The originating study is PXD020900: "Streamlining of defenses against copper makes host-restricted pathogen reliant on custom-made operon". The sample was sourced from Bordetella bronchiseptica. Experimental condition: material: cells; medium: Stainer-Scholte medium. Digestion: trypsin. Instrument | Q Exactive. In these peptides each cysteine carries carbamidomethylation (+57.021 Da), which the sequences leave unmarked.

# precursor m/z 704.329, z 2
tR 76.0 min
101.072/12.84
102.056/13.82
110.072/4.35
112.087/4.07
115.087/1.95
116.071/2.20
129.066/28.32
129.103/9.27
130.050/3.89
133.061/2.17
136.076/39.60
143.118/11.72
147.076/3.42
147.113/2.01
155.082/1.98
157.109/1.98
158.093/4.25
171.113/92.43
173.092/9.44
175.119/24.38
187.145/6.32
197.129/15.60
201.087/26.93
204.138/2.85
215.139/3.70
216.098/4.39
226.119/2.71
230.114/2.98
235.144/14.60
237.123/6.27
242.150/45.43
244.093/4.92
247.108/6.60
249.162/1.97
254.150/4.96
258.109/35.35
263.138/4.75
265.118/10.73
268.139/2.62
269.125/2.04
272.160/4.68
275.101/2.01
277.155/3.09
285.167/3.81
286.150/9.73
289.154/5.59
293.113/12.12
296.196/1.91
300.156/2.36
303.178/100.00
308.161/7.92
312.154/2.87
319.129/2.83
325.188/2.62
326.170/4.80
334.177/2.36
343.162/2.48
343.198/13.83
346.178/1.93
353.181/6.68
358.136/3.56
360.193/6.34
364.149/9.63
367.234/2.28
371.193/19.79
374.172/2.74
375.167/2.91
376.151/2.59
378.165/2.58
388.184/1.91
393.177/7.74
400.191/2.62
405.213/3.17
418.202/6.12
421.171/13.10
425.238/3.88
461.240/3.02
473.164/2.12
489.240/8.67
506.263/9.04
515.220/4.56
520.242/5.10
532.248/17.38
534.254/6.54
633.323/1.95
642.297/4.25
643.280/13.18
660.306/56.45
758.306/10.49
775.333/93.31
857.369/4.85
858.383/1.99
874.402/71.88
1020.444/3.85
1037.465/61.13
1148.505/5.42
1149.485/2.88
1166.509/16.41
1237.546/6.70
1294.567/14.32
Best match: LGAEYVDQNDQR, 99%
Modifications: none
Formula: C58H90N18O23
Backbone bonds with an ion: 11 of 11
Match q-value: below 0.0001
Protein: Threonine--tRNA ligase (thrS, Q7WKF7)
Location: 497-508
Species: Bordetella bronchiseptica
Measured neutral mass: 1406.643 Da
Order taken from the database: none
Matched peaks:
101.07 → Q immonium
102.06 → E immonium
112.09 → R-NH3 immonium
129.07 → int(GA)
136.08 → Y immonium
143.12 → a2
157.11 → y1-H2O
158.09 → y1-NH3
171.11 → b2
173.09 → int(AE-CO)
175.12 → y1
201.09 → int(AE)
216.10 → int(DQ-CO)
235.14 → int(YV-CO)
242.15 → b3
244.09 → int(DQ)
258.11 → int(GAE)
263.14 → int(YV)
265.12 → int(EY-CO)
275.10 → int(EY-H2O)
285.17 → y2-H2O
286.15 → y2-NH3
293.11 → int(EY)
303.18 → y2
343.16 → int(VDQ)
343.20 → a4
353.18 → b4-H2O
358.14 → int(DQN)
364.15 → int(AEY)
371.19 → b4
378.17 → int(YVD)
400.19 → y3-H2O
418.20 → y3
421.17 → int(GAEY)
473.16 → int(DQND)
506.26 → a5
515.22 → y4-NH3
532.25 → y4
534.25 → b5
633.32 → b6
642.30 → y5-H2O
643.28 → y5-NH3
660.31 → y5
758.31 → y6-NH3
775.33 → y6
857.37 → y7-NH3
874.40 → y7
1020.44 → y8-NH3
1037.47 → y8
1148.51 → y9-H2O
1149.49 → y9-NH3
1166.51 → y9
1237.55 → y10
1294.57 → y11